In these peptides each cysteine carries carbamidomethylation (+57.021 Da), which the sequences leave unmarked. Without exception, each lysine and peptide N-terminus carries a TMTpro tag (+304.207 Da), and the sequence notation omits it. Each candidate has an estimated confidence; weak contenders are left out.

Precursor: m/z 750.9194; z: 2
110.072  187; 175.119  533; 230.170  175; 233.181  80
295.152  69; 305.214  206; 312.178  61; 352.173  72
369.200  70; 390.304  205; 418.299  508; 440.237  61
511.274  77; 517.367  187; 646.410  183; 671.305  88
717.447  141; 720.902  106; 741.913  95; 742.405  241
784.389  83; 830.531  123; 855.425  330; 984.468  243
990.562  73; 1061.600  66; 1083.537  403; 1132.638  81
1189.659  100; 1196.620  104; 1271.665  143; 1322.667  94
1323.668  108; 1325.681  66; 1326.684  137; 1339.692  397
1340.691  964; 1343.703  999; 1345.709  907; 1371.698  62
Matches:
  LVEALCAAGHR | very high
Modifications: only the fixed ones
Backbone bonds with an ion: 10 of 10
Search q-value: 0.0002
Protein: Thymidylate kinase (DTYMK, P23919)
Residues: 26-36
Species: Homo sapiens
Stretches of unproven order: none
Annotated peaks: 110.072 Imm-H | 175.119 y1 | 295.152 y2-17 | 305.214 cleaved tag | 312.178 y2 | 352.173 y3-17 | 369.200 y3 | 390.304 a1 | 418.299 b1 | 440.237 y4 | 511.274 y5 | 517.367 b2 | 646.410 b3 | 671.305 y6 | 717.447 b4 | 741.913 precursor-18^2 | 742.405 precursor-17^2 | 784.389 y7 | 830.531 b5 | 855.425 y8 | 984.468 y9 | 990.562 b6 | 1061.600 b7 | 1083.537 y10 | 1132.638 b8 | 1189.659 b9

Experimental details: Recorded for this sample: organism: Homo sapiens; influenza A virus; strain: A549; material: cells; fraction: F14. Proteins were proteolysed with trypsin. The experiment used HCD for fragmentation.